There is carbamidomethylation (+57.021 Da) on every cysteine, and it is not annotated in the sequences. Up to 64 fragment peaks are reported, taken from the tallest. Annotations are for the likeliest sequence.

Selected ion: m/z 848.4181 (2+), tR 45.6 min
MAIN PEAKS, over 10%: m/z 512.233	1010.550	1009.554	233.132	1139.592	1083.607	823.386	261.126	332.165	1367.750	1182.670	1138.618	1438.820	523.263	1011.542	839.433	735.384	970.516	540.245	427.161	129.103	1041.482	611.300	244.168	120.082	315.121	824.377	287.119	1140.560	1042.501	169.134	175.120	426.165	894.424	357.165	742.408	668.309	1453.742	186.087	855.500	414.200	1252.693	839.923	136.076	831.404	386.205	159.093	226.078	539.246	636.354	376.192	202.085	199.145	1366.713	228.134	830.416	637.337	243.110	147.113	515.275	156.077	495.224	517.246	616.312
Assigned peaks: y1 156.077 | y2 287.119 | y4 512.233 | y5 611.300 | y7 823.386 | y8 894.424 | y9 1041.482 | b3 186.087 | b5 414.200 | b10 970.516 | b7-H2O 637.337 | a5 386.205 | int PDVPQM 668.309 | imm F 120.082
Proposed sequence: GGAEVQIFAPDVPQMH
Estimated confidence: 0.99
Chemical formula: C75H114N20O23S | Calculated mass: 1694.8086 Da | Mass error: +7.7 ppm | Share of listed intensity explained: 22% | Bond coverage: 10 of 15 | Protein: Glutamine amidotransferase-like class 1 domain-containing protein 3, mitochondrial (GATD3, P0DPI2) | Location: 73-88 | Observed mass: 1694.822 Da | Stretches of unproven order: G1-A3, E4-V5, Q6-I7, P13-Q14

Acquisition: The analysed material came from Homo sapiens. Conditions of this sample: material: kidney biopsy, formalin-fixed paraffin-embedded; clinical group: focal segmental glomerulosclerosis (children). The proteins were cleaved with trypsin. Fragmentation: HCD; instrument: Q Exactive HF.